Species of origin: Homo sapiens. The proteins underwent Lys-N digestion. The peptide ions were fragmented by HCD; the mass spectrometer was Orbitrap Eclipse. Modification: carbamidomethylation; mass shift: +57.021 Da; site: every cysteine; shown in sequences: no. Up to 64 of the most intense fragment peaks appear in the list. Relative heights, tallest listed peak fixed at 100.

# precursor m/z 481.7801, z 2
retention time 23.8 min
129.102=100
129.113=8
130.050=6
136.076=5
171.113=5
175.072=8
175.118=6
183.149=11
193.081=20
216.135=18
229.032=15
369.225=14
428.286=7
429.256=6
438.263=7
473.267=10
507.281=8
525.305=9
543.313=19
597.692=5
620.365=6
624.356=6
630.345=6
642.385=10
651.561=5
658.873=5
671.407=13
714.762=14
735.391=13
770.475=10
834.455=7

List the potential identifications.
KVDISKVSS
Confidence in the match: firm, 99%

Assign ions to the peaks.
175.072 y2-H2O, 193.081 y2, 428.286 int ISKV, 429.256 b8^2, 473.267 prec-NH3^2, 507.281 y5, 525.305 b5-H2O, 543.313 b5, 620.365 y6, 671.407 b6, 735.391 y7, 770.475 b7, 834.455 y8

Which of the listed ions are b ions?
b5, b6, b7 and b8.

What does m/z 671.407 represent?
The annotation at m/z 671.407 is b6, which stands for the first 6 residues (KVDISK), charge 1+.

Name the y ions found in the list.
y2, y5, y6, y7 and y8.